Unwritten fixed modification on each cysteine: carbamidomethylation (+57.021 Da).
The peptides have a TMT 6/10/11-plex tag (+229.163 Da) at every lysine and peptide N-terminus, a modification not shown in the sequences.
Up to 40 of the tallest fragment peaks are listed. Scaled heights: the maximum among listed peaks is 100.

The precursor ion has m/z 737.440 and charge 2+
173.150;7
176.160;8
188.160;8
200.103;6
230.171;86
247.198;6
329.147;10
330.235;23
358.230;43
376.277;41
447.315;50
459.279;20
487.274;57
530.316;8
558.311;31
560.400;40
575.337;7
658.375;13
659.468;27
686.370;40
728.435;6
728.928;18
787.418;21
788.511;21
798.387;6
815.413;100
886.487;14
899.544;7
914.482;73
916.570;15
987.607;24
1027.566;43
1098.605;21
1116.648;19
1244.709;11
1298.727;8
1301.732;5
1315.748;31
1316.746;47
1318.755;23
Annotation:
  376.28 y1
  447.32 y2
  560.40 y3
  659.47 y4
  330.24 y4²⁺
  788.51 y5
  916.57 y6
  987.61 y7
  1116.65 y8
  358.23 b1
  487.27 b2
  558.31 b3
  686.37 b4
  815.41 b5
  914.48 b6
  1027.57 b7
  1098.61 b8
  899.54 y6-NH3
  798.39 b5-NH3
  459.28 a2
  530.32 a3
  658.38 a4
  787.42 a5
  886.49 a6
  728.44 precursor-H2O²⁺
  728.93 precursor-NH3²⁺
  200.10 AQ internal
  329.15 EAQ internal
  230.17 tag ion
Likeliest peptide: QEAQEVIAK (99%)
Modified residues: only the fixed ones
Elemental formula: C59[13C]8H114N14[15N]2O20
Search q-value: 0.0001
From protein: ATP synthase subunit b (atpF, Q24MN7)
Protein's organism: Desulfitobacterium hafniense
Order not shown by the fragments: none

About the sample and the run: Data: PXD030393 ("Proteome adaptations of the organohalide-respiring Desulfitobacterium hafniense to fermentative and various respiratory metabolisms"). Sample origin: Desulfitobacterium hafniense DCB-2. Sample conditions: strain: DCB-2; material: cells; extract: OFF-Gel peptide fraction; fraction: 01. Proteolysis: trypsin. Setup: Orbitrap Fusion Lumos, HCD.